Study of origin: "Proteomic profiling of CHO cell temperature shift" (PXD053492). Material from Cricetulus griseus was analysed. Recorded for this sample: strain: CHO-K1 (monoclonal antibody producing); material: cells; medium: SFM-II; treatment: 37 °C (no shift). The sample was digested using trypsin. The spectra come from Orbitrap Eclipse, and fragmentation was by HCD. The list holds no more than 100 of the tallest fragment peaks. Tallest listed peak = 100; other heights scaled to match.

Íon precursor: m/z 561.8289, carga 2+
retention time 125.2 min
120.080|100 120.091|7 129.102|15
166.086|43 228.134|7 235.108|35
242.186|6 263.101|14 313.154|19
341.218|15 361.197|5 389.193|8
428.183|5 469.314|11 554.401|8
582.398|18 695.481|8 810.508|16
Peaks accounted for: 166.086 y1+ +F; 313.154 y2+ +F; 428.183 y3+ +D; 242.186 b2+ +LK; 469.314 b4+ +NL; 582.398 b5+ +L; 695.481 b6+ +I; 810.508 b7+ +D; 554.401 a5+; 228.134 int. NL; 235.108 int. DF-CO; 263.101 int. DF; 341.218 int. NLL; 120.080 immonium F
Peptide call: LKNLLIDFF
Match confidence: secure, 99%
Modifications: none | Intensity explained: 90% | Precursor neutral mass: 1121.643 Da | Specificity: one end was not made by the enzyme